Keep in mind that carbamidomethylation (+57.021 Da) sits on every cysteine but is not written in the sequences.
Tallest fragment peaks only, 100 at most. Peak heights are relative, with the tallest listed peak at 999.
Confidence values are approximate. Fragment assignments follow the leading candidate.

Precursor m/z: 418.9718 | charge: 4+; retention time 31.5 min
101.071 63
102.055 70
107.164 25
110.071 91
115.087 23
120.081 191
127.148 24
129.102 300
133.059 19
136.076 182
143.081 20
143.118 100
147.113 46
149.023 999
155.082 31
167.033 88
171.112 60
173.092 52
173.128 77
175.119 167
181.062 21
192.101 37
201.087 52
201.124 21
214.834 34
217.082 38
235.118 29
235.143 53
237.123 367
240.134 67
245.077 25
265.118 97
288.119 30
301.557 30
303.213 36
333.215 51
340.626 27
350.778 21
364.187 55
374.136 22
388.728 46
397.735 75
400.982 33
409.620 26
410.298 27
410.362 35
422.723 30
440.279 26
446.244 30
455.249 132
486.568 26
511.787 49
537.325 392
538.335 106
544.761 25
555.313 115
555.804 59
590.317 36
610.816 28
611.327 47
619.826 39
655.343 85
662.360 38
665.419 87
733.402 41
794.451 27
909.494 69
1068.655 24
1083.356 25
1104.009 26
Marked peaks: 175.119 [y1] | 303.213 [y2] | 537.325 [y4] | 665.419 [y5] | 333.215 [y5^2] | 794.451 [y6] | 397.735 [y6^2] | 909.494 [y7] | 455.249 [y7^2] | 511.787 [y8^2] | 555.313 [y9^2] | 619.826 [y10^2] | 655.343 [y11^2] | 265.118 [b2] | 364.187 [b3] | 388.728 [y6-H2O^2] | 446.244 [y7-H2O^2] | 610.816 [y10-H2O^2] | 237.123 [a2] | 143.118 [int. VA-CO] | 171.112 [int. VA] | 173.092 [int. AE-CO] | 173.128 [int. SL-CO] | 201.087 [int. AE] | 201.124 [int. SL] | 217.082 [int. ES] | 235.118 [int. PH] | 245.077 [int. DE] | 288.119 [int. AES] | 102.055 [imm. E] | 110.071 [imm. H] | 136.076 [imm. Y]
Best candidate: TYVAESLDEKPHKR
Confidence in the match: 99%
Chemical formula: C73H117N21O24
Monoisotopic mass: 1671.8580 Da
Intensity explained: 50%
Bond coverage: 11 of 13
Protein match: Arrestin C-terminal-like domain-containing protein (DPMN_134151, A0A9D4FWQ1)
Residues: 150-163

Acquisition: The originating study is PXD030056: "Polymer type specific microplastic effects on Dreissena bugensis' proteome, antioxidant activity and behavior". The sample material stems from Dreissena rostriformis bugensis. Experimental condition: material: digestive gland. Peptides were generated by digestion with trypsin. The data come from Q Exactive HF-X.